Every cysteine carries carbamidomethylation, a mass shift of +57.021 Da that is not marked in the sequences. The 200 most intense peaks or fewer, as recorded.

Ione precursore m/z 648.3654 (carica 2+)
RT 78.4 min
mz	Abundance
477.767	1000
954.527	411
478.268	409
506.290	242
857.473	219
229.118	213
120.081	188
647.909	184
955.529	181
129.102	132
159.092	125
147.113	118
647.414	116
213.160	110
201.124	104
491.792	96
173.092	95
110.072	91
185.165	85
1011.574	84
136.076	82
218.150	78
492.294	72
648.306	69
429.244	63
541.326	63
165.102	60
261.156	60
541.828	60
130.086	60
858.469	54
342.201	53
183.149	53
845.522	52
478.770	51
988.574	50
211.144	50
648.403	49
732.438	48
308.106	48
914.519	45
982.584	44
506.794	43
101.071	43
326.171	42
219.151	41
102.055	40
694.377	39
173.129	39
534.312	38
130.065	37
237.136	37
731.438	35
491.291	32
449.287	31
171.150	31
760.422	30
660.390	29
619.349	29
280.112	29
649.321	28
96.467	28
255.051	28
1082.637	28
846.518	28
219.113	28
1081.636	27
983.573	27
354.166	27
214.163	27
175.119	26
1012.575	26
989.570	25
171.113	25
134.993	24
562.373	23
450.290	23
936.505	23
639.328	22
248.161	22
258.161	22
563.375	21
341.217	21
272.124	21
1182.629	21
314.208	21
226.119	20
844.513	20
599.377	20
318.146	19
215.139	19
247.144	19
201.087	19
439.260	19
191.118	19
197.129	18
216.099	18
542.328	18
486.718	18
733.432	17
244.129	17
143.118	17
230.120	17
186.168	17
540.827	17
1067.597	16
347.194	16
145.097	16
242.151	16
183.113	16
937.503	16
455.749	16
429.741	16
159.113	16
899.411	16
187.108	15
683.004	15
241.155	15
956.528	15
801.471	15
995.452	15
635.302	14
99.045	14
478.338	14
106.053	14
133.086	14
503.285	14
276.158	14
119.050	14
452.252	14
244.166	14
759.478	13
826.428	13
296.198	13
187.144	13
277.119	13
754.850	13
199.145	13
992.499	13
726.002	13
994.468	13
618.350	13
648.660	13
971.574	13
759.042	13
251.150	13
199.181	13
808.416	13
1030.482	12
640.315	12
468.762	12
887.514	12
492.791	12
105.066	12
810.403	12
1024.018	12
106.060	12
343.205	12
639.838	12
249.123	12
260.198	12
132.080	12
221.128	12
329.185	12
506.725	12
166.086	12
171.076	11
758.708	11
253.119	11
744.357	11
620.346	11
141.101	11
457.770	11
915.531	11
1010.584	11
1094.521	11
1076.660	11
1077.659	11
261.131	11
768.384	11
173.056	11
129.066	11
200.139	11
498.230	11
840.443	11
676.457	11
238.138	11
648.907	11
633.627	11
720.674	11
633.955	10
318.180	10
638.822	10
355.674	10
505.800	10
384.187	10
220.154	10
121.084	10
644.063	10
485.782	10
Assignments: 147.113 y1; 261.156 y2; 503.285 y4; 760.422 y7; 857.473 y8; 429.244 y8^2; 954.527 y9; 477.767 y9^2; 534.312 y10^2; 1182.629 y11; 229.118 b2; 342.201 b3; 439.260 b4; 129.102 y1-H2O; 130.086 y1-NH3; 244.129 y2-NH3; 840.443 y8-NH3; 468.762 y9-H2O^2; 201.124 a2; 314.208 a3; 183.149 int IP-CO; 211.144 int IP; 326.171 int DIP; 452.252 int PPGSI; 102.055 E immonium; 230.120 b2 M+1; 343.205 b3 M+1; 478.268 y9^2 M+1; 478.770 y9^2 M+2; 858.469 y8 M+1; 955.529 y9 M+1; 956.528 y9 M+2
Call: IDIPPGSILENK, probability 99%
Molecular formula: C58H98N14O19; Mass error: +2.3 ppm; Backbone bonds with an ion: 8 of 11; Observed mass: 1294.716 Da; Order not fixed by the main ion series: G6-I8, L9-E10
Probably mixed in: VIVHLLSLAEAK (2+, m/z 646.90): 213.160 b2; 218.150 y2; 347.194 y3; 449.287 b4; 562.373 b5; 618.350 y6; 844.513 y8

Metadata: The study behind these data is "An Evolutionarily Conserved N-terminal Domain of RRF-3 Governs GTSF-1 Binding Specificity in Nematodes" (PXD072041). Species in the dataset: Caenorhabditis briggsae and Pristionchus pacificus. Experimental condition: material: whole animals (gravid adults); genotype: wild type; treatment: IgG control (rabbit IgG); time: adult; extract: immunoprecipitation. Proteins were digested with trypsin. How were the spectra acquired? On Q Exactive Plus, using HCD.